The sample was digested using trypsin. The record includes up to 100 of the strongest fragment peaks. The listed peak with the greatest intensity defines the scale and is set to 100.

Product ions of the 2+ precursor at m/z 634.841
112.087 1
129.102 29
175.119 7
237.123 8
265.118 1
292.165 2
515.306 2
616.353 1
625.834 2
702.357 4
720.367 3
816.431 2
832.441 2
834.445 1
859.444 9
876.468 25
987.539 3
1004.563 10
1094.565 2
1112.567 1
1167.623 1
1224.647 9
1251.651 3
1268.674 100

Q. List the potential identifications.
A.
1) TYKPYTPSRR	0.99

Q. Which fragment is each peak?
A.
- 175.119: y1
- 515.306: y4
- 616.353: y5
- 876.468: y7
- 1004.563: y8
- 1167.623: y9
- 265.118: b2
- 1094.565: b9
- 859.444: y7-NH3
- 987.539: y8-NH3
- 237.123: a2
- 625.834: parent-H2O++
- 1268.674: parent
- 702.357: internal PYTPSR
- 112.087: imm. R-NH3

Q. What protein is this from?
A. Large ribosomal subunit protein uL2 (rplB, P56030, Helicobacter pylori), residues 5 to 14.

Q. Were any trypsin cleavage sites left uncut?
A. Cleavage was missed after R9, for a total of 1.

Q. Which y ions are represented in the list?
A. y1, y4, y5, y7, y8 and y9.

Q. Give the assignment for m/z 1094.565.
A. The ion observed at m/z 1094.565 is b9. It represents the first 9 residues (TYKPYTPSR), charge 1+.